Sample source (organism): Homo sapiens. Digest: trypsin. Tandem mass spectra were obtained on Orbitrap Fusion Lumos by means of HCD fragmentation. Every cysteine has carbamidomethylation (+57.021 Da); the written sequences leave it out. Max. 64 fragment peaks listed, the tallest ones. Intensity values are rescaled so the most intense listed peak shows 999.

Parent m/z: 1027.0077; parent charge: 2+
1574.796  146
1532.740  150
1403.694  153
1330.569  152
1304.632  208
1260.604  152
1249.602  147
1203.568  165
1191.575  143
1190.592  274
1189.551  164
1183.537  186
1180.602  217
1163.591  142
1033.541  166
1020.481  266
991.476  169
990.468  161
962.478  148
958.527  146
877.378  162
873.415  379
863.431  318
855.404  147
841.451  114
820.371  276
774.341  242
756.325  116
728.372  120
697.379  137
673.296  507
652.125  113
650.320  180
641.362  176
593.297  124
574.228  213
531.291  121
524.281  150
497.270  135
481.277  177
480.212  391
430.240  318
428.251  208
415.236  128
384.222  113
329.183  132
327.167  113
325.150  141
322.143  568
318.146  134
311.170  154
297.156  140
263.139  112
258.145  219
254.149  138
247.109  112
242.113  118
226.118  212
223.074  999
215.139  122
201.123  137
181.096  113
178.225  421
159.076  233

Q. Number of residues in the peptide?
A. Number of residues: 22.

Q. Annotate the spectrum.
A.
y2 +M[Oxidation]G: 223.07
y3 +V: 322.14
y5 +SA: 480.21
y6 +L: 593.30
y7 +G: 650.32
y10 +GGV: 863.43
y12 +GL: 1033.54
y13 +F: 1180.60
b2 +VT: 201.12
b8: 774.34
b9 +V: 873.42
b10 +F: 1020.48
b12 +GL: 1190.59
b14 +GG: 1304.63
b15 +V: 1403.69
y2-CH4SO: 159.08
y3-CH4SO: 258.15
y4-CH4SO: 329.18
b8-H2O: 756.33
b9-H2O: 855.40
int PGS: 242.11
int AVM[Oxidation]: 318.15
int PGSTCA: 574.23

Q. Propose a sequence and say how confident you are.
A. VTPGSTCAVFGLGGVGLSAVM[Oxidation]G - 0.99